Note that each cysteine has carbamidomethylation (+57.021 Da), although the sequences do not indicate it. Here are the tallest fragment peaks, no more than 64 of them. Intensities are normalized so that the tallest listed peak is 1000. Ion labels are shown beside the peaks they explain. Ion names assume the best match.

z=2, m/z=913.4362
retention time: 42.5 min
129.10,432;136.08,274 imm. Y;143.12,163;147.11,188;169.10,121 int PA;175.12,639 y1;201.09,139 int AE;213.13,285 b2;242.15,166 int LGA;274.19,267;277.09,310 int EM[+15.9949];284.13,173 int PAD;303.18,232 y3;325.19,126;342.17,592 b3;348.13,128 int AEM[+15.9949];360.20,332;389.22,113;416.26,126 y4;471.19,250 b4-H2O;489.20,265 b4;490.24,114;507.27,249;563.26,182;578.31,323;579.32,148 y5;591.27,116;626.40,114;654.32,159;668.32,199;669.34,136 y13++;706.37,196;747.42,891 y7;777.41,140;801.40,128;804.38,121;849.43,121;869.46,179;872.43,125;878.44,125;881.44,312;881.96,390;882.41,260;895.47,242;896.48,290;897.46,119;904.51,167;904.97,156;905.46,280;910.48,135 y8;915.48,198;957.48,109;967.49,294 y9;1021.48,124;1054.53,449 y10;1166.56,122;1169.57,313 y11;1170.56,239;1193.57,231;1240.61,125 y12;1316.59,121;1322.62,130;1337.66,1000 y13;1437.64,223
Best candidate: [+27.9949]-LAEM[+15.9949]PADSGYPAYLGAR (prob. 85%)
Modifications: formylation on the N-terminus and oxidation on M4 | Monoisotopic mass: 1824.8353 Da | Intensity explained: 48% | Bonds covered: 13 of 16 | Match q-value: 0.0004 | Neutral mass: 1824.858 Da | Order taken from the database: L1-A2, P11-A12, G15-A16

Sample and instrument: This sample is of Homo sapiens origin. Conditions of this sample: material: kidney biopsy, formalin-fixed paraffin-embedded; clinical group: focal segmental glomerulosclerosis (children). The protease here was trypsin. Mass spectrometer Q Exactive HF, fragmentation HCD.